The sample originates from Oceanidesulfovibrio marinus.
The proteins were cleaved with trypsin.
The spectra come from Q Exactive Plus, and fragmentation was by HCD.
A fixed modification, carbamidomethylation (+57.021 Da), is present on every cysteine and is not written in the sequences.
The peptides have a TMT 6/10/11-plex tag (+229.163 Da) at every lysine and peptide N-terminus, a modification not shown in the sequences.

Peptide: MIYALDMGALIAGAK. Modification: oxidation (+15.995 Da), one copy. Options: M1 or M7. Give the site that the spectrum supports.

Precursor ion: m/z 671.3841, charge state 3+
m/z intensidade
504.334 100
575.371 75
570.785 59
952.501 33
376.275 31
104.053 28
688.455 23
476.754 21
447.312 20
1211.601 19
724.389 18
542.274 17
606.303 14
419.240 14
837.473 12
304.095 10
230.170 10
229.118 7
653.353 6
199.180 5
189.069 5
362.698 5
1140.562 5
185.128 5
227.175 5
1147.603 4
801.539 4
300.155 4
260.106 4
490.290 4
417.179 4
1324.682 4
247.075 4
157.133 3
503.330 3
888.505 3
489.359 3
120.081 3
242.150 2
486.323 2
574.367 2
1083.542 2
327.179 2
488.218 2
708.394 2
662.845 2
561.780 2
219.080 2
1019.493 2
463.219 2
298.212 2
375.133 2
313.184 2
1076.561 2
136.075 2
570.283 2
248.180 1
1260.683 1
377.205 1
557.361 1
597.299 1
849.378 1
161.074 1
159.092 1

Supporting ion data: b4 at 724.389, b5 at 837.473 and b6 at 952.501. Fit: M1, not M7. The residue carrying it is M1: M(ox)IYALDMGALIAGAK.

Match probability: 0.99
Annotated peaks: 504.33 [y3], 575.37 [y4], 952.50 [b6], 376.28 [y1], 104.05 [Imm-M], 688.46 [y5], 447.31 [y2], 1211.60 [b9], 724.39 [b4], 837.47 [b5], 304.10 [internal DMG], 230.17 [cleaved tag], 229.12 [internal LD], 653.35 [b3], 199.18 [internal LI-CO], 189.07 [internal MG], 1140.56 [b8], 185.13 [internal AL], 227.18 [internal LI], 1147.60 [b9-CH4SO], 801.54 [y6], 300.16 [internal ALD], 260.11 [internal MGA], 490.29 [b2], 417.18 [internal LDMG], 1324.68 [b10], 247.08 [internal DM], 157.13 [internal AL-CO], 888.51 [b6-CH4SO], 242.15 [internal GAL], 486.32 [y3-H2O], 1083.54 [b7], 219.08 [internal DM-CO], 463.22 [internal YALD], 298.21 [internal ALI], 375.13 [internal DMGA], 313.18 [internal IAGA], 1076.56 [b8-CH4SO], 136.08 [Imm-Y], 1260.68 [b10-CH4SO], 377.21 [b1], 557.36 [y4-H2O], 161.07 [internal MG-CO]